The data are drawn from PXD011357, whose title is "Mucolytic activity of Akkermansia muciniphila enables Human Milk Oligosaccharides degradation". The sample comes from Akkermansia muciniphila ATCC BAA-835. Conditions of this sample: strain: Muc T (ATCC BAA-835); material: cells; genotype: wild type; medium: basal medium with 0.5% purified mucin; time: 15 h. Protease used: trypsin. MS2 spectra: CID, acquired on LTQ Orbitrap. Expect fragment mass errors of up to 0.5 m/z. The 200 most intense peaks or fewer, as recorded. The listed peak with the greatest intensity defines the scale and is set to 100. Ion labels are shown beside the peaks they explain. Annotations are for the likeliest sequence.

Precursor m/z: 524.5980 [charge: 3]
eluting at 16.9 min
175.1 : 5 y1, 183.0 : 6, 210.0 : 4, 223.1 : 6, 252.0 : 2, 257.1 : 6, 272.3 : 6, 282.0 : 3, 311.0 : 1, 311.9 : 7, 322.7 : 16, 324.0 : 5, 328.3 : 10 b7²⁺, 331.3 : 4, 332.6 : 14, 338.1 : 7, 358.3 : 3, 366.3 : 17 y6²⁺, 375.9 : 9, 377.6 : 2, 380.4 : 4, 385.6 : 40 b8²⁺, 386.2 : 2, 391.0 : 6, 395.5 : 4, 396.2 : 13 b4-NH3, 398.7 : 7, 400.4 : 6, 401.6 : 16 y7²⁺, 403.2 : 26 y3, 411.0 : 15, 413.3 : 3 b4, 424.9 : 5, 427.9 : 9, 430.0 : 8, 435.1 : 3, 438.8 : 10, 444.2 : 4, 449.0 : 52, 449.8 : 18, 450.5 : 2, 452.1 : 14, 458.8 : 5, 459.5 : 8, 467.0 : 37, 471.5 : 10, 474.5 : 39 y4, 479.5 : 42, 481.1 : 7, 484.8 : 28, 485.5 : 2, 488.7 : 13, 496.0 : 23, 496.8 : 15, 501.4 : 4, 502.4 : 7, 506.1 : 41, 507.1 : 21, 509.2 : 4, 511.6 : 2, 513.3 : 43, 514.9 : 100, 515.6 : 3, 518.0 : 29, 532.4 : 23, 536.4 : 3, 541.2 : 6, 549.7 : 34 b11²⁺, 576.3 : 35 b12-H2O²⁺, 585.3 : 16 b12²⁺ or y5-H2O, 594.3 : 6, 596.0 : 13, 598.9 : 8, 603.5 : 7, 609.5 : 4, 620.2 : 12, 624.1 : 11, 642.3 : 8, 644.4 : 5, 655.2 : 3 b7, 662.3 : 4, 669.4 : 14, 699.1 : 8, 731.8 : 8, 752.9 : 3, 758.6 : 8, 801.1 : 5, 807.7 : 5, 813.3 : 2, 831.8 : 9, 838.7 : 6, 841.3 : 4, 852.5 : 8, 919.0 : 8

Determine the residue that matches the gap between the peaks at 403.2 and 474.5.
That is a gap of 71.3, so it matches alanine (A) (residue mass 71.0).

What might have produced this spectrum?
1. NKGINGADAQEALDR [99%]